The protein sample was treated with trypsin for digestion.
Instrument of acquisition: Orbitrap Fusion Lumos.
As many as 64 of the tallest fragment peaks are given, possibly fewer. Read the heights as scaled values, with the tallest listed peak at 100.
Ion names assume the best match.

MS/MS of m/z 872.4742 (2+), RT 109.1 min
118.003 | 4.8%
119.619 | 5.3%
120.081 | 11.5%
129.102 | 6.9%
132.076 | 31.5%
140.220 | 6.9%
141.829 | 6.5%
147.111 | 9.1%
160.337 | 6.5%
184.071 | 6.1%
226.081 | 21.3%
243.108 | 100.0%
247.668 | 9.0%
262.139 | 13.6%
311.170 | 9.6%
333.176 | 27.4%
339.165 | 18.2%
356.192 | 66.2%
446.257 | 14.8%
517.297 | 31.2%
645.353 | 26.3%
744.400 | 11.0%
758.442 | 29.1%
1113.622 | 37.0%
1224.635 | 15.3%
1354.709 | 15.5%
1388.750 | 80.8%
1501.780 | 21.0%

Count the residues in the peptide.
15 residues in total.

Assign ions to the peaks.
147.111 y(1) +K
262.139 y(2) +D
333.176 y(3) +A
446.257 y(4) +I
517.297 y(5) +A
645.353 y(6) +Q
758.442 y(7) +L
1113.622 y(10) +NQL
1388.750 y(12) +FQ
243.108 b(2) +NQ
356.192 b(3) +L
129.102 y(1)-H2O
226.081 b(2)-NH3
339.165 b(3)-NH3
120.081 F immonium

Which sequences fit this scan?
NQLFQNQLLQAIADK
Match probability: 0.99

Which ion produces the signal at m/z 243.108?
m/z 243.108: b(2), the first 2 residues (NQ), charge 1+.

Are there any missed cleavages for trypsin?
No missed cleavages.